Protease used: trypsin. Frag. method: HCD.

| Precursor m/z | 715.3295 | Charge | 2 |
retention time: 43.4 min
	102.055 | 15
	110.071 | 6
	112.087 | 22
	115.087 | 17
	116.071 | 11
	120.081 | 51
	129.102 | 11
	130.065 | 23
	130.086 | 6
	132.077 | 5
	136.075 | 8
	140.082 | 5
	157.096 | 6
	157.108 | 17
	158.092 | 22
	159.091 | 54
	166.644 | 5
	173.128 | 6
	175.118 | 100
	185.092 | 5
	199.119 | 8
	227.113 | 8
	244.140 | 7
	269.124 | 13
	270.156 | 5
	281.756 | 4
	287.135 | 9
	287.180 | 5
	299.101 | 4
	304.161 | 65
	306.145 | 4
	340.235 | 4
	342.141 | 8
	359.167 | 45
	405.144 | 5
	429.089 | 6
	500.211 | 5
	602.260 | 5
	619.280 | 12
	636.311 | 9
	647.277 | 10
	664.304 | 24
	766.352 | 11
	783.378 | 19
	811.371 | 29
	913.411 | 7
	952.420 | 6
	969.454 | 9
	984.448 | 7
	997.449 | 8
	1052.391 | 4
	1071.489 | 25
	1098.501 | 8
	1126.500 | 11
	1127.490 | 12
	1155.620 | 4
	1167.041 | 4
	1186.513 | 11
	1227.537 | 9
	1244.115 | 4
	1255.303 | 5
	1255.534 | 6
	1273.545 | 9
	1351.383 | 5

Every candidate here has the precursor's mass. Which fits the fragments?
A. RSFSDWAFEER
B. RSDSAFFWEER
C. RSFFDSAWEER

The answer is RSDSAFFWEER, option B.

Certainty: almost certain, 99%
Assignments: y1 at 175.118, y2 at 304.161, y4 at 619.280, y5 at 766.352, y6 at 913.411, y7 at 984.448, y8 at 1071.489, y9 at 1186.513, y10 at 1273.545, b2 at 244.140, b3 at 359.167, b6 at 664.304, b7 at 811.371, b8 at 997.449, b9 at 1126.500, b10 at 1255.534, y1-H2O at 157.108, y1-NH3 at 158.092, y2-NH3 at 287.135, y4-NH3 at 602.260, b2-NH3 at 227.113, b3-NH3 at 342.141, b5-NH3 at 500.211, b6-NH3 at 647.277, a6 at 636.311, a7 at 783.378, a8 at 969.454, a9 at 1098.501, a10 at 1227.537, internal-SAF at 306.145, Imm-E at 102.055, Imm-R-NH3 at 112.087, Imm-F at 120.081, Imm-W at 159.091